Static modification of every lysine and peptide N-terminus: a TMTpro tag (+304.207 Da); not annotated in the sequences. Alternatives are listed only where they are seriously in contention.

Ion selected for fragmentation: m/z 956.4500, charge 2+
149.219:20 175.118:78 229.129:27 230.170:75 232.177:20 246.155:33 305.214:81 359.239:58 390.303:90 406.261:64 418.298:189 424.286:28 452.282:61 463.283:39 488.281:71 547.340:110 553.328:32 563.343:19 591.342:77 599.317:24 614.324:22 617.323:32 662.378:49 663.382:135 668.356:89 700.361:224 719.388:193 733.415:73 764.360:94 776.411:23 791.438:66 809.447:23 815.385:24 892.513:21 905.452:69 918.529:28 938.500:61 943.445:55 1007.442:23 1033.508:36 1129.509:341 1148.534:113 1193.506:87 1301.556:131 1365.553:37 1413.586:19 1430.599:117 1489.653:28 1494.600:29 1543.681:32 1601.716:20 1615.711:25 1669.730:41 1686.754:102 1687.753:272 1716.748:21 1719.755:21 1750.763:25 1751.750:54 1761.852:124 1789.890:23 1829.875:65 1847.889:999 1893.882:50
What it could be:
  IEGDGEQDM(ox)EEIAR - confident
PTMs: oxidation on M9 | Formula: C71[13C]7H127N19[15N]2O32S | Monoisotopic mass: 1910.8852 Da | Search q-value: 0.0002 | Protein's organism: Mus musculus | Neutral mass: 1910.885 Da | Residues the ladder does not order: G3-D4
Peaks accounted for: y1 (175.118) | y2 (246.155) | y3 (359.239) | y4 (488.281) | y5 (617.323) | y6 (764.360) | y8 (1007.442) | y10 (1193.506) | y12 (1365.553) | y13 (1494.600) | b1 (418.298) | b2 (547.340) | b4 (719.388) | b5 (776.411) | b6 (905.452) | b7 (1033.508) | b8 (1148.534) | y2-NH3 (229.129) | y5-H2O (599.317) | y6-CH4SO (700.361) | y7-CH4SO (815.385) | y8-CH4SO (943.445) | y10-CH4SO (1129.509) | y12-CH4SO (1301.556) | y13-CH4SO (1430.599) | b11-CH4SO (1489.653) | b13-H2O (1719.755) | a1 (390.303) | intact tag (305.214)

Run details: The sample is from Mus musculus. Sample conditions: strain: C57BL/6J; genotype: wild type; mixed in run: ages 6, 15, 24 and 30 months. Proteins were digested with trypsin. The data come from Orbitrap Fusion Lumos.